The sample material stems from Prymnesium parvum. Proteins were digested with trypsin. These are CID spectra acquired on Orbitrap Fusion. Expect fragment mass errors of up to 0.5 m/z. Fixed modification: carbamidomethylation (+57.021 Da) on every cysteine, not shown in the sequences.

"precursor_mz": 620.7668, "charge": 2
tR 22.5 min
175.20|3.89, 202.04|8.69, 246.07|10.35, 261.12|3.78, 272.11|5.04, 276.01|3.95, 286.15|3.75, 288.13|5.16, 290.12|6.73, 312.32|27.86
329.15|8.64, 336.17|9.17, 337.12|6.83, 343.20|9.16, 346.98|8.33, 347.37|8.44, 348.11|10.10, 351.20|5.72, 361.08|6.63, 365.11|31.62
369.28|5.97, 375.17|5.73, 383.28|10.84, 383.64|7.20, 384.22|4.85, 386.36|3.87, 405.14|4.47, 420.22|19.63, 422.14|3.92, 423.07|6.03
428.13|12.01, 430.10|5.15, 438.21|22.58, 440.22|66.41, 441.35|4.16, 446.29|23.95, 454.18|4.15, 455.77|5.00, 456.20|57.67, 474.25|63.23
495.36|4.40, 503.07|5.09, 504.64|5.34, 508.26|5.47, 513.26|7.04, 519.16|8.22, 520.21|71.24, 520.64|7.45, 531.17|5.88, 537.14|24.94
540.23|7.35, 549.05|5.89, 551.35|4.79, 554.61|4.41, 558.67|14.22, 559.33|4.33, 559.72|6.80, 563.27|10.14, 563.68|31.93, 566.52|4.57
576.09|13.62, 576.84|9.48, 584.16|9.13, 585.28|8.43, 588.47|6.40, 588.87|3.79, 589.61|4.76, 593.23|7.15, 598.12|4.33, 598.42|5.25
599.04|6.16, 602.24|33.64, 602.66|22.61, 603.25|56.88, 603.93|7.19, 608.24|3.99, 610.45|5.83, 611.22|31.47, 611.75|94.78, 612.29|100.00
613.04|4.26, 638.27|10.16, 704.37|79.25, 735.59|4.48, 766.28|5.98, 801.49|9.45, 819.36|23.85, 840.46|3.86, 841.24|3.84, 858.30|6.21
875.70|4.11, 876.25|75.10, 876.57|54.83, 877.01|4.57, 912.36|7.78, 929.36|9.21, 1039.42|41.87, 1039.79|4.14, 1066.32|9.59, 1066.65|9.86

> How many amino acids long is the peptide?
Residue count: 11.

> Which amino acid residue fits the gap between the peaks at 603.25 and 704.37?
They sit 101.12 apart, and that matches threonine (T) (residue mass 101.05).

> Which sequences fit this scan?
1) NSYGDTYGAHR (99%)

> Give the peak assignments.
m/z 175.20: y1
m/z 202.04: b2
m/z 348.11: b3-NH3
m/z 365.11: b3
m/z 383.28: y3
m/z 405.14: b4-NH3
m/z 422.14: b4
m/z 440.22: y4
m/z 441.35: y4 M+1
m/z 519.16: b5-H2O
m/z 520.21: y9++
m/z 537.14: b5
m/z 563.68: y10++
m/z 603.25: y5
m/z 611.75: precursor-H2O++
m/z 638.27: b6
m/z 704.37: y6
m/z 819.36: y7
m/z 858.30: b8
m/z 876.25: y8
m/z 912.36: b9-NH3
m/z 929.36: b9
m/z 1039.42: y9
m/z 1066.32: b10

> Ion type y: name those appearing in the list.
y1, y3, y4, y5, y6, y7, y8, y9 and y10.

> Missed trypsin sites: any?
None were missed.

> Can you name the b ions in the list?
b2, b3, b4, b5, b6, b8, b9 and b10.